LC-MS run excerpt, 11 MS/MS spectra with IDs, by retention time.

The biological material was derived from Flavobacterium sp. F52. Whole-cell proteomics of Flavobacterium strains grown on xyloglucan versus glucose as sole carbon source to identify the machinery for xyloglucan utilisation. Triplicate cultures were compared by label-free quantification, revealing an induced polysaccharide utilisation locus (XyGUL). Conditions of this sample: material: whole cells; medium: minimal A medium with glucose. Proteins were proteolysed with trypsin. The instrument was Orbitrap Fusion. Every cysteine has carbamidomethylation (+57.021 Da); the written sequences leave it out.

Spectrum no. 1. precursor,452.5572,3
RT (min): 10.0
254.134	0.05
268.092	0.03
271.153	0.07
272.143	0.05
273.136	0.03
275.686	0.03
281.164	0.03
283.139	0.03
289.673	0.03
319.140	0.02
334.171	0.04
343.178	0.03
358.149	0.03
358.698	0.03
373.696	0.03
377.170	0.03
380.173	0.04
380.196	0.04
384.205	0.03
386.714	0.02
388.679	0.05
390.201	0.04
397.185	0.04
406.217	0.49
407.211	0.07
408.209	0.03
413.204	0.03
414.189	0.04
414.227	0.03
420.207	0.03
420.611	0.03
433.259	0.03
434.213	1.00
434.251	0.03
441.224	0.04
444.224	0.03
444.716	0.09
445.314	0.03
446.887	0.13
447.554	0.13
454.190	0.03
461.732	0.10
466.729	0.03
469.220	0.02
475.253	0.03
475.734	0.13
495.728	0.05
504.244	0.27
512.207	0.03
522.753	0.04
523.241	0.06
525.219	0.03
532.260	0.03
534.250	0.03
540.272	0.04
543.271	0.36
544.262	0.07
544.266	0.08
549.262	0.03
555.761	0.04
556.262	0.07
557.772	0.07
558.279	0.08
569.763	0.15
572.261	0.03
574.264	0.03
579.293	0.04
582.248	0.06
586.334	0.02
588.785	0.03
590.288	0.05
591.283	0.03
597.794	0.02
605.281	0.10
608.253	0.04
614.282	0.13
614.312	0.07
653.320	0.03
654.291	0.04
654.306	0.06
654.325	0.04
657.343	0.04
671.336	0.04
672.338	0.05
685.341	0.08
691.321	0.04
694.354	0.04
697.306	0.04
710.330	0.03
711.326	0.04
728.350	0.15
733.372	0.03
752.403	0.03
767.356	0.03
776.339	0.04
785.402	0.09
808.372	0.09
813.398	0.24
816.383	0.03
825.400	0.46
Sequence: RNYPPGQHGMAK (very high)
Modified residues: none; Calculated monoisotopic mass: 1354.6564 Da; Share of listed intensity explained: 61%
Peak assignments: 434.213 is b(3), 406.217 is y(4), 825.400 is y(8), 543.271 is y(5), 504.244 is b(9)^2+, 813.398 is b(7), 728.350 is y(7), 569.763 is b(10)^2+, 446.887 is prec-NH3^3+, 475.734 is b(8)^2+, 605.281 is b(11)^2+, 461.732 is y(9)^2+, 785.402 is a(7), 808.372 is y(8)-NH3, 685.341 is b(6), 271.153 is b(2), 407.211 is b(7)^2+, 654.306 is y(6)-NH3, 272.143 is y(5)^2+, 495.728 is b(9)-NH3^2+, 711.326 is y(7)-NH3, 657.343 is a(6), 334.171 is b(6)-H2O^2+, 671.336 is y(6), 343.178 is b(6)^2+, 283.139 is internal PGQ, 454.190 is internal QHGM, 413.204 is y(8)^2+, 466.729 is b(8)-H2O^2+

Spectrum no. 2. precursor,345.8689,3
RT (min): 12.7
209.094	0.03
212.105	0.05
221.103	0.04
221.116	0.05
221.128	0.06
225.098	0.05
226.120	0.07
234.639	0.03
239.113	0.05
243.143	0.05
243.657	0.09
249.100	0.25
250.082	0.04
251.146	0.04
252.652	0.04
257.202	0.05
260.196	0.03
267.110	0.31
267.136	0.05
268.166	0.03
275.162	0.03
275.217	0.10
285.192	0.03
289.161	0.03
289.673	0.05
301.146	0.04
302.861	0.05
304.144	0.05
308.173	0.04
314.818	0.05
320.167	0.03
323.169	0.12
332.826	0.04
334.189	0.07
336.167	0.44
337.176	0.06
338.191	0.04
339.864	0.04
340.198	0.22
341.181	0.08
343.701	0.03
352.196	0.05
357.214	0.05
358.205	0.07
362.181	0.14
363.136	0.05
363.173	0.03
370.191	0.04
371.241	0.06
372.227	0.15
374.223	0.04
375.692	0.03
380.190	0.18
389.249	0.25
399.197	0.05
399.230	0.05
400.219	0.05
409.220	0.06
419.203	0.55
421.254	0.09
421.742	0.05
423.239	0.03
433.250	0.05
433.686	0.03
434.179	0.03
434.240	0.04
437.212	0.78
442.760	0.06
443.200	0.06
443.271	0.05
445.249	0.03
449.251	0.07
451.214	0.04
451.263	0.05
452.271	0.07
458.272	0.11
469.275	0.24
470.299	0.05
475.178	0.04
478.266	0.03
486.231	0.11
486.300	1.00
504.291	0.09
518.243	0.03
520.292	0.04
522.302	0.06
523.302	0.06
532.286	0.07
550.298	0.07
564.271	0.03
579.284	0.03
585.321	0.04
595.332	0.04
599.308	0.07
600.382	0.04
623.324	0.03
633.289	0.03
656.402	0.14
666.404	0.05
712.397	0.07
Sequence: EHLGLPNKK (very high)
Modified residues: none; Calculated monoisotopic mass: 1034.5873 Da; Share of listed intensity explained: 55%
Peak assignments: 486.300 is y(4), 437.212 is b(4), 419.203 is b(4)-H2O, 267.110 is b(2), 249.100 is b(2)-H2O, 389.249 is y(3), 469.275 is y(4)-NH3, 340.198 is prec-NH3^3+, 380.190 is b(3), 372.227 is y(3)-NH3, 656.402 is y(6), 362.181 is b(3)-H2O, 243.657 is y(4)^2+, 421.254 is internal HLGL, 550.298 is b(5), 532.286 is b(5)-H2O, 409.220 is a(4), 522.302 is a(5), 371.241 is y(3)-H2O, 239.113 is a(2), 243.143 is internal NK, 352.196 is a(3), 308.173 is internal HLG, 339.864 is prec-H2O^3+, 445.249 is b(8)^2+, 268.166 is internal GLP

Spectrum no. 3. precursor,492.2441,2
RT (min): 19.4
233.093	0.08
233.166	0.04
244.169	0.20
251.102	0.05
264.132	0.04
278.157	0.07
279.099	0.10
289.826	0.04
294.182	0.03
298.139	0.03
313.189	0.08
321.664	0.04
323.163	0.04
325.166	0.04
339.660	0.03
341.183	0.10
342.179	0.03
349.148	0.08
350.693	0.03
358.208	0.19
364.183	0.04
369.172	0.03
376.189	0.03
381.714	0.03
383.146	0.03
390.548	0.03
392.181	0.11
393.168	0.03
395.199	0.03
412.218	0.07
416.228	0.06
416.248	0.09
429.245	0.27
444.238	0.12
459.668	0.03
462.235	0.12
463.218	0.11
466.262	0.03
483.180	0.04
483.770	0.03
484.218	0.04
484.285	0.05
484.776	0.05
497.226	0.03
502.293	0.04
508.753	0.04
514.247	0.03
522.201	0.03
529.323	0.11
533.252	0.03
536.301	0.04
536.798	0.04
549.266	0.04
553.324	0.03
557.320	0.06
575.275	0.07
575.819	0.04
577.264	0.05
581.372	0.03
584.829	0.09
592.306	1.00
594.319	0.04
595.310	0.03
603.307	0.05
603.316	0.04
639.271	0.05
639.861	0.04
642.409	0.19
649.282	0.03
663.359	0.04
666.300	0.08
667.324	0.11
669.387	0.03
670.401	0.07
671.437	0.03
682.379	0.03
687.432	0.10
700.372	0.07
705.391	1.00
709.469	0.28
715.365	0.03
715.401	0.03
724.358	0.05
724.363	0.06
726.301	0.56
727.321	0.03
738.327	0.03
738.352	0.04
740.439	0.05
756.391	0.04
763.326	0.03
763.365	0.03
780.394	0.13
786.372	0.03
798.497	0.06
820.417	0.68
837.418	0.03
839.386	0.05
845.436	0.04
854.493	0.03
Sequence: YDIYANPK (very high)
Modified residues: none; Calculated monoisotopic mass: 982.4760 Da; Share of listed intensity explained: 45%
Peak assignments: 592.306 is y(5), 705.391 is y(6), 820.417 is y(7), 429.245 is y(4), 358.208 is y(3), 462.235 is internal IYAN, 463.218 is internal DIYA, 392.181 is b(3), 341.183 is y(3)-NH3, 279.099 is b(2), 349.148 is internal YAN, 412.218 is y(4)-NH3, 575.275 is y(5)-NH3, 251.102 is a(2), 364.183 is a(3)

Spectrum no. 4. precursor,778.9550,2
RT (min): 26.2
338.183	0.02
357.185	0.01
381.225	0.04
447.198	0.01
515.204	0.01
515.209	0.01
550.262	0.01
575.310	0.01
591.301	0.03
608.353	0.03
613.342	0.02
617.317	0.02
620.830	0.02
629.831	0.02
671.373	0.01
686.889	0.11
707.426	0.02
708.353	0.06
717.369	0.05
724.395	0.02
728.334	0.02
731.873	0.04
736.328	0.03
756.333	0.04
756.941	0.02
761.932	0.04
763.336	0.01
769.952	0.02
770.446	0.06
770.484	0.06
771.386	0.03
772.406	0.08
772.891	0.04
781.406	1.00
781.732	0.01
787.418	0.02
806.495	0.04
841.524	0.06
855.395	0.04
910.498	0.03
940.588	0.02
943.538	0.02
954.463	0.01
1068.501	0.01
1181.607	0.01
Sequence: ALHGTHVAGIIAQIR (high)
Modified residues: none; Calculated monoisotopic mass: 1555.8947 Da; Share of listed intensity explained: 16%
Peak assignments: 686.889 is y(13)^2+, 770.446 is prec-NH3^2+, 841.524 is y(8), 770.484 is y(7), 769.952 is prec-H2O^2+, 617.317 is b(6), 940.588 is y(9), 787.418 is b(8)

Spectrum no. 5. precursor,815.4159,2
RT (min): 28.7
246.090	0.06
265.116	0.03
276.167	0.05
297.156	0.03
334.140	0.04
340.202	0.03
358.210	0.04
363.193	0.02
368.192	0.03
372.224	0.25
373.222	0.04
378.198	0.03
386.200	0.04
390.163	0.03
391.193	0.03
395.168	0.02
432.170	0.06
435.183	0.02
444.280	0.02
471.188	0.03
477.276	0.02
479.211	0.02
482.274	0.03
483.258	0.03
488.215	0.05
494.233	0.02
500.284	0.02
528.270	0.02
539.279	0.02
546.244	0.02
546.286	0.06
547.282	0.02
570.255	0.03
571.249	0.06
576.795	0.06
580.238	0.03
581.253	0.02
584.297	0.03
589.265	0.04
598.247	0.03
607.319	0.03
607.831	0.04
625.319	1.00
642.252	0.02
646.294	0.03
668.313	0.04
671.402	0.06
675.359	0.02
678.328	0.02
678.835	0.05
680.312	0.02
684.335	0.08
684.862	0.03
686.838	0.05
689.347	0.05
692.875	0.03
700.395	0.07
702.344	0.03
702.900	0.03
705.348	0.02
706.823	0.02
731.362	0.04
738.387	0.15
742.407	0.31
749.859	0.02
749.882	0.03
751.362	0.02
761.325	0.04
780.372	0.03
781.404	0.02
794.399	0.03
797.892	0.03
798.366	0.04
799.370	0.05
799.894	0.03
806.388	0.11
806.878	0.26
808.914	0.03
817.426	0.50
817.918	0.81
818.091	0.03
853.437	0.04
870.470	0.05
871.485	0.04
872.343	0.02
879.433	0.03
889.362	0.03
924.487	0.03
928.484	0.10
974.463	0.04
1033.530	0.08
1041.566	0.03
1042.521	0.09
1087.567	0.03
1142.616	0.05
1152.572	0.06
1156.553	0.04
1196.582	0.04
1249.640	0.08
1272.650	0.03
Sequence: MNIETINNSIQPQK (very high)
Modified residues: none; Calculated monoisotopic mass: 1628.8192 Da; Share of listed intensity explained: 14%
Peak assignments: 372.224 is y(3), 928.484 is y(8), 684.335 is b(6)-H2O, 700.395 is y(6), 246.090 is b(2), 571.249 is b(5)-H2O, 1142.616 is y(10), 799.370 is b(7)-NH3, 488.215 is b(4), 589.265 is b(5), 483.258 is y(4)-NH3, 1041.566 is y(9), 471.188 is b(4)-NH3, 692.875 is y(12)^2+, 482.274 is y(4)-H2O, 702.344 is b(6), 500.284 is y(4)

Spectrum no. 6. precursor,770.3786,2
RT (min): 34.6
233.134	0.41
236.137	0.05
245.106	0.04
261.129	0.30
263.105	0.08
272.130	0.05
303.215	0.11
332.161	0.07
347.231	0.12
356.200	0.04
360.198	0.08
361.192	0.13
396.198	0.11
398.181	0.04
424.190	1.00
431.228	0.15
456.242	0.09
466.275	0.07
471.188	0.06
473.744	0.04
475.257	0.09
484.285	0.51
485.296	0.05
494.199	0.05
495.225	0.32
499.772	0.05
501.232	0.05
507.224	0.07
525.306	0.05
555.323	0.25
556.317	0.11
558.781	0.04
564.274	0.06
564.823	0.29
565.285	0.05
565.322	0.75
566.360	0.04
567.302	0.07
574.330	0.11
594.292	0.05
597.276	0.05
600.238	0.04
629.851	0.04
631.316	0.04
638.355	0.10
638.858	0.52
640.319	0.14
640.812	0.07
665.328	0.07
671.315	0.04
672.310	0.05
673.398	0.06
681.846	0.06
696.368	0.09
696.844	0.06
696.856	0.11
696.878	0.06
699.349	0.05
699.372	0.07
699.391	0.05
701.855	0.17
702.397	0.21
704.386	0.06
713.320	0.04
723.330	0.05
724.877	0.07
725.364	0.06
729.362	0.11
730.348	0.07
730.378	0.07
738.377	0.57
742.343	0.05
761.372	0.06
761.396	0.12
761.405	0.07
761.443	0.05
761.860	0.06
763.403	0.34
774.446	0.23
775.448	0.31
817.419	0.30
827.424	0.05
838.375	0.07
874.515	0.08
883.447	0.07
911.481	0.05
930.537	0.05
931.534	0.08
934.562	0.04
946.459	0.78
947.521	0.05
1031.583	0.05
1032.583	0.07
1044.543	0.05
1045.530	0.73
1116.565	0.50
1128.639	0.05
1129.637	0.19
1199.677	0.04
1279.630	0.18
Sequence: M[Oxidation]LYAVEDFAHLSK (very high)
Modified residues: oxidation on M1; Calculated monoisotopic mass: 1538.7439 Da; Share of listed intensity explained: 51%
Peak assignments: 424.190 is b(3), 946.459 is y(8), 1045.530 is y(9), 738.377 is prec-CH4SO^2+, 484.285 is y(4), 1116.565 is y(10), 233.134 is a(2), 495.225 is b(4), 261.129 is b(2), 817.419 is y(7), 555.323 is y(5), 702.397 is y(6), 1279.630 is y(11), 431.228 is b(4)-CH4SO, 640.319 is y(11)^2+, 347.231 is y(3), 696.856 is y(12)^2+, 396.198 is a(3), 838.375 is b(7), 466.275 is y(4)-H2O, 761.372 is prec-H2O^2+, 761.860 is prec-NH3^2+, 723.330 is b(6), 597.276 is b(10)^2+, 594.292 is b(5), 631.316 is y(11)-H2O^2+, 473.744 is y(8)^2+, 558.781 is y(10)^2+

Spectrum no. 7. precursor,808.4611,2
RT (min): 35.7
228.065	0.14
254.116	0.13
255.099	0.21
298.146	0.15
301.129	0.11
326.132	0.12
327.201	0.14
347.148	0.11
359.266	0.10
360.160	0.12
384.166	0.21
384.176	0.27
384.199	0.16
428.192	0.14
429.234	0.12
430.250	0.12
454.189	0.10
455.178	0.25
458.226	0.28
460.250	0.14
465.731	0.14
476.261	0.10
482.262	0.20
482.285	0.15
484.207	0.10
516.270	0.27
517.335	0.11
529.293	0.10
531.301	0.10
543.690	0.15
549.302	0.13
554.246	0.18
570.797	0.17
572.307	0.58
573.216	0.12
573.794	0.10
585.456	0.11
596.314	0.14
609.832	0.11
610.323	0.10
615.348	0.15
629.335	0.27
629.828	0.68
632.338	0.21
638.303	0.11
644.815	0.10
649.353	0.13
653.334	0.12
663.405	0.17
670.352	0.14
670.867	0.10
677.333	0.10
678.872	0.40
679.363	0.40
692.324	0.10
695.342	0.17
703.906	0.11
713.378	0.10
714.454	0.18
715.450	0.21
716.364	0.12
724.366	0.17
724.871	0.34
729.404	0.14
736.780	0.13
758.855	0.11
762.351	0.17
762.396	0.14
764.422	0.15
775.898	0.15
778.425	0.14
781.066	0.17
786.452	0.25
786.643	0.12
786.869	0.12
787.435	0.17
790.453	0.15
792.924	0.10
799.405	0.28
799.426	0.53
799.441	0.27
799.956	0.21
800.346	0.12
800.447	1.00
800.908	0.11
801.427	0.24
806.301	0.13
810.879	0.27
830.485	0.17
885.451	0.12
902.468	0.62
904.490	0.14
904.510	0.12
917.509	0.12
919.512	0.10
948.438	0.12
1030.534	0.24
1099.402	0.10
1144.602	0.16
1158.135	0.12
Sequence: RIVFAEADQLNVLK (high)
Modified residues: none; Calculated monoisotopic mass: 1614.9093 Da; Share of listed intensity explained: 18%
Peak assignments: 902.468 is b(8), 572.307 is b(10)^2+, 678.872 is b(12)^2+, 799.441 is prec-H2O^2+, 629.335 is b(11)^2+, 1030.534 is b(9), 799.956 is prec-NH3^2+, 714.454 is y(6), 787.435 is b(7), 670.352 is b(12)-NH3^2+, 885.451 is b(8)-NH3, 359.266 is y(3)

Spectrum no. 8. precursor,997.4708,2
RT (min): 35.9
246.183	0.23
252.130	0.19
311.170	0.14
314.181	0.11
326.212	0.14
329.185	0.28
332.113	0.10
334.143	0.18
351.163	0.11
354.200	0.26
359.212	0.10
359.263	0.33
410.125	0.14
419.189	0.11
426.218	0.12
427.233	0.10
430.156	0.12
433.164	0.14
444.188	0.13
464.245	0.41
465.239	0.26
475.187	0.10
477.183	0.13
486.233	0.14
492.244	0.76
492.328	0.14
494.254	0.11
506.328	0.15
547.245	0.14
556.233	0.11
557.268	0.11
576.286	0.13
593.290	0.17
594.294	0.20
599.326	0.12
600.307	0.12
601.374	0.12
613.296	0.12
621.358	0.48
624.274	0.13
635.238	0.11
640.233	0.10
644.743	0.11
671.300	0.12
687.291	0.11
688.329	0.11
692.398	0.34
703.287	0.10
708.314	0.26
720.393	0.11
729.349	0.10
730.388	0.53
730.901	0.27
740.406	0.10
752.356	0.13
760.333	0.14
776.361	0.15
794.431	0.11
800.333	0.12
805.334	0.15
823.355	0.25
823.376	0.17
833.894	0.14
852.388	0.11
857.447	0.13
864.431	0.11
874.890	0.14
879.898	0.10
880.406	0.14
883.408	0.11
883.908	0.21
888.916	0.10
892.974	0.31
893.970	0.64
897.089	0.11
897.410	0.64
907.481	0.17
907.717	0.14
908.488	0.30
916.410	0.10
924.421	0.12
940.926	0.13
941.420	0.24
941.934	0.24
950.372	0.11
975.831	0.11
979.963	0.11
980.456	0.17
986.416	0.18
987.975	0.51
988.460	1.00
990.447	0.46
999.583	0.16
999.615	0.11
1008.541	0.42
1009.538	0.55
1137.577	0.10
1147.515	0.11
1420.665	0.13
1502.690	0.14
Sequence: LSQYTEDYSNTADFIVK (very high)
Modified residues: none; Calculated monoisotopic mass: 1992.9317 Da; Share of listed intensity explained: 29%
Peak assignments: 988.460 is prec-H2O^2+, 492.244 is b(4), 897.410 is y(15)^2+, 621.358 is y(5), 464.245 is a(4), 692.398 is y(6), 359.263 is y(3), 329.185 is b(3), 941.420 is y(16)^2+ iso1, 246.183 is y(2), 907.481 is y(8), 593.290 is b(5), 506.328 is y(4), 1502.690 is y(13), 311.170 is b(3)-H2O, 940.926 is y(16)^2+

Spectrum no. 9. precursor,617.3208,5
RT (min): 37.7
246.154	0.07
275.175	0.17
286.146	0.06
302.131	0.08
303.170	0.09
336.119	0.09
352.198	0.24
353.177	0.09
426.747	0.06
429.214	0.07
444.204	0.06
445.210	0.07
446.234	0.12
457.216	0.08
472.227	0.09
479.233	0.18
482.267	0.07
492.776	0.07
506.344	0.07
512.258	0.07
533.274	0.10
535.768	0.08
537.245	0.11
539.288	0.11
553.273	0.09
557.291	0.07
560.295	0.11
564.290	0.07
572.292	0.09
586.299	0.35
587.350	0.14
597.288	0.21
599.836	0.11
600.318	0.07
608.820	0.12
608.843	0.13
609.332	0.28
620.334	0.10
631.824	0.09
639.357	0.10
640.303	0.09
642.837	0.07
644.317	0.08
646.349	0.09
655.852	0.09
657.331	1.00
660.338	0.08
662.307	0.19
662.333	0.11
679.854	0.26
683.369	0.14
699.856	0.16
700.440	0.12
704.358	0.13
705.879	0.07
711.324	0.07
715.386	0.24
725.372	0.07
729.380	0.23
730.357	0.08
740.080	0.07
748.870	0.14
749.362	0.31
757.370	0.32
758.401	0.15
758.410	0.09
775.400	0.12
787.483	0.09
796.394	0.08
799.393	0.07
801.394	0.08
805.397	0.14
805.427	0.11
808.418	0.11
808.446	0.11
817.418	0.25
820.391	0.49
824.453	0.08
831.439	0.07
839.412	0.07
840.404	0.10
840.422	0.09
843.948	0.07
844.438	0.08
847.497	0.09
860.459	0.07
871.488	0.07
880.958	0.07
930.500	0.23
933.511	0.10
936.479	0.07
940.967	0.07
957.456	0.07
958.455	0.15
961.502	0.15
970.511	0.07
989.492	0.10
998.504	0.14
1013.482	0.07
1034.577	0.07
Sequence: AFGKEEISVKPNGVLDNLTLHYPNEAAR (very high)
Modified residues: none; Calculated monoisotopic mass: 3081.5883 Da; Share of listed intensity explained: 36%
Peak assignments: 657.331 is y(6), 820.391 is y(7), 586.299 is y(10)^2+, 757.370 is y(13)^2+, 352.198 is internal TLH, 662.307 is b(6), 479.233 is y(8)^2+, 699.856 is y(12)^2+, 961.502 is b(9), 998.504 is b(19)-NH3^2+, 748.870 is y(13)-NH3^2+, 805.397 is y(14)-NH3^2+, 775.400 is b(7), 446.234 is y(4), 533.274 is b(5), 640.303 is y(6)-NH3, 535.768 is y(9)^2+, 644.317 is b(6)-H2O, 936.479 is y(25)^3+, 429.214 is y(4)-NH3, 600.318 is b(17)^3+, 957.456 is y(8), 642.837 is y(11)^2+, 246.154 is y(2)

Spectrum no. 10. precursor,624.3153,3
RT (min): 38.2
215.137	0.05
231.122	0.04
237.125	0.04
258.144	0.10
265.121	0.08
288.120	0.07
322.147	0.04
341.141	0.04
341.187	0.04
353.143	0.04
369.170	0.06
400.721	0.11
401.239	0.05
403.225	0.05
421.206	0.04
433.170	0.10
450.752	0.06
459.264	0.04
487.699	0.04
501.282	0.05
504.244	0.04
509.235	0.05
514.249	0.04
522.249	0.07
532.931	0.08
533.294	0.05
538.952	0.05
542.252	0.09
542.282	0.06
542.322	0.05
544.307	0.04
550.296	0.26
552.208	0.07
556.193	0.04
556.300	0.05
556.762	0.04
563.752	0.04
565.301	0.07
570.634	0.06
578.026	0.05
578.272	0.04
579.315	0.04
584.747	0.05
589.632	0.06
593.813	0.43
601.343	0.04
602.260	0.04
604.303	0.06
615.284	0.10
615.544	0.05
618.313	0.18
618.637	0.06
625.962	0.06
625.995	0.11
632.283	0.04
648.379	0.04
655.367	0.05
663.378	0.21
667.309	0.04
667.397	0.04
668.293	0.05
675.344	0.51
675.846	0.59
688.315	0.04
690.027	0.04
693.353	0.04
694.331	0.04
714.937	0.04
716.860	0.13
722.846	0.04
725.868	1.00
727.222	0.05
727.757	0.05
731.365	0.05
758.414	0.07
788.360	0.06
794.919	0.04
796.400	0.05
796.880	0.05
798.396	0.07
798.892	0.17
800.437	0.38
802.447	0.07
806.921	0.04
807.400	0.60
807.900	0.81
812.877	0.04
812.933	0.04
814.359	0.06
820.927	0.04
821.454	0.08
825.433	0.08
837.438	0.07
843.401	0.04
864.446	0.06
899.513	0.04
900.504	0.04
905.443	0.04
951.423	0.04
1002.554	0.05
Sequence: SGIYTYGETVHIFVER (very high)
Modified residues: none; Calculated monoisotopic mass: 1869.9261 Da; Share of listed intensity explained: 61%
Peak assignments: 725.868 is y(12)^2+, 807.900 is y(13)^2+ iso1, 807.400 is y(13)^2+, 675.846 is y(11)^2+ iso1, 675.344 is y(11)^2+, 593.813 is y(10)^2+, 800.437 is y(6), 550.296 is y(4), 663.378 is y(5), 618.313 is prec-H2O^3+, 798.892 is y(13)-NH3^2+, 716.860 is y(12)-H2O^2+, 400.721 is y(6)^2+, 258.144 is b(3), 798.396 is y(13)-H2O^2+, 522.249 is b(5), 565.301 is y(9)^2+, 288.120 is internal GET, 618.637 is prec-NH3^3+, 556.300 is y(9)-H2O^2+, 403.225 is y(3), 504.244 is b(5)-H2O, 899.513 is y(7), 421.206 is b(4), 667.309 is b(6)-H2O

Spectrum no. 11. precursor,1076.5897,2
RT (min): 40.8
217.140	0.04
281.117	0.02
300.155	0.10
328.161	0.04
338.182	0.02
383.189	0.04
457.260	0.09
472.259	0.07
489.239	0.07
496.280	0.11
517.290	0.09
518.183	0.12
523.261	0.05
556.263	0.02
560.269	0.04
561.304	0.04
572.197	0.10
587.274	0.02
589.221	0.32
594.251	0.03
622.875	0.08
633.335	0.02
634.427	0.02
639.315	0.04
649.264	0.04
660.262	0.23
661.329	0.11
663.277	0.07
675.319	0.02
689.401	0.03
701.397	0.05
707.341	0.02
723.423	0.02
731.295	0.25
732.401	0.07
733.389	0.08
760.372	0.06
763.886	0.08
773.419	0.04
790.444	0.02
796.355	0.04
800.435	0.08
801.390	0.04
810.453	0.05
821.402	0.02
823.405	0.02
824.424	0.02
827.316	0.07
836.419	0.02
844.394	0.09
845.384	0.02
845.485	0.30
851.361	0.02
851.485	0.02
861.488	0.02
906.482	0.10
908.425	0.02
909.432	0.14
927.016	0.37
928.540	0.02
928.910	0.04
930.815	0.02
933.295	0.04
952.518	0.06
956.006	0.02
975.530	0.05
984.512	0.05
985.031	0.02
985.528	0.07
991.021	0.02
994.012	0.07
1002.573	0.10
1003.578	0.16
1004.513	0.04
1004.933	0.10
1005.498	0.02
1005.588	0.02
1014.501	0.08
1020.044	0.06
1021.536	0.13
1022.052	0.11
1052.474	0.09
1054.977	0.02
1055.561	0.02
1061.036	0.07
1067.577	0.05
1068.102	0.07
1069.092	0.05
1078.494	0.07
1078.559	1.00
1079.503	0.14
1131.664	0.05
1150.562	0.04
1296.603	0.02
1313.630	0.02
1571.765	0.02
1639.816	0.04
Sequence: IADYPFTTLKPNLGIVAYR (high)
Modified residues: none; Calculated monoisotopic mass: 2151.1728 Da; Share of listed intensity explained: 19%
Peak assignments: 927.016 is y(16)^2+, 845.485 is y(15)^2+, 909.432 is b(8), 1002.573 is y(9), 300.155 is b(3), 985.528 is y(9)-NH3, 1020.044 is y(18)^2+, 975.530 is y(17)-H2O^2+, 1067.577 is prec-H2O^2+, 560.269 is b(5), 1004.513 is b(9)-H2O, 707.341 is b(6), 723.423 is y(13)^2+, 338.182 is y(2)